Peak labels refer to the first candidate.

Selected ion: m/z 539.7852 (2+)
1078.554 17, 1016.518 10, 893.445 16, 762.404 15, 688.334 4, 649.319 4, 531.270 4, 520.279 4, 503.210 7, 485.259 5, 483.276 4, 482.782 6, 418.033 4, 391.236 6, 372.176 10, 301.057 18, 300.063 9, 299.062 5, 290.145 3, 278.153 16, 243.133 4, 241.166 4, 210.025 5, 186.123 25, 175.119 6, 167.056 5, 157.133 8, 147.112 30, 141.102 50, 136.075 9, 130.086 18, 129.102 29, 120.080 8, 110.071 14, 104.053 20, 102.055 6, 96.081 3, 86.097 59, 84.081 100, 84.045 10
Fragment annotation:
mz,ion
147.112,y1 +K
278.153,y2 +M
391.236,y3 +I
520.279,y4 +E
649.319,y5 +E
762.404,y6 +L
893.445,y7 +M
688.334,b5
129.102,y1-H2O
130.086,y1-NH3
531.270,p-NH3²⁺
1078.554,p
372.176,int(LEE)
485.259,int(LEEI)
84.045,immonium E-H2O
84.081,immonium K-NH3
86.097,immonium L/I
102.055,immonium E
104.053,immonium M
Rank 1: K(+57.02)MLEEIMK
Probability: 45%
Could also be: (+57.02)-KMLEEIMK, probability 45%
The peaks do not settle the modification site.
Source protein: Fibrinogen gamma chain (FGG, P02679)

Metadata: This one is from Homo sapiens. Recorded for this sample: material: cerebrospinal fluid. The digest was prepared with trypsin. Instrument for these spectra: Q Exactive. The peak lists were processed by MaxQuant, which moves fragments of known charge to their 1+ m/z.